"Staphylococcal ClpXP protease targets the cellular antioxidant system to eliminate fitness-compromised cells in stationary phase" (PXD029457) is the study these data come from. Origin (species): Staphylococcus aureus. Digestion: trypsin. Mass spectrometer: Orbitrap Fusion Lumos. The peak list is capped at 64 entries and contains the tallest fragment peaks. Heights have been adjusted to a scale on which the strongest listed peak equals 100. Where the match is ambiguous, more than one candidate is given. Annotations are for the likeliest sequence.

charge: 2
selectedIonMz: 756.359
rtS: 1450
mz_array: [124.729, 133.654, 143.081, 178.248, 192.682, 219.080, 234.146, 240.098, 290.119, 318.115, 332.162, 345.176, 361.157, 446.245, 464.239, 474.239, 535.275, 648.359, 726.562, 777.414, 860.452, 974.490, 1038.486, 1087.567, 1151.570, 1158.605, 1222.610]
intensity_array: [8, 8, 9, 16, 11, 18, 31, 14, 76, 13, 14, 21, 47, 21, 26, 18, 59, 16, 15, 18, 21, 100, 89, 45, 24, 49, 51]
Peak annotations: 974.49 = y9-CH4SO; 1038.49 = y9; 290.12 = b3; 535.28 = y5; 1222.61 = y11; 1158.61 = y11-CH4SO; 361.16 = b4; 1087.57 = y10-CH4SO; 234.15 = y2; 464.24 = y4; 1151.57 = y10; 345.18 = y3-H2O; 446.25 = a5; 777.41 = y7; 219.08 = AM(ox) internal; 474.24 = b5; 648.36 = y6; 143.08 = b2
Best match: AAM(ox)ALNM(ox)EIATESK [very high, 99%]
PTMs: oxidation on M3 and oxidation on M7 | Elemental formula: C61H106N16O24S2 | Bonds covered: 9 of 13 | Neutral mass: 1510.703 Da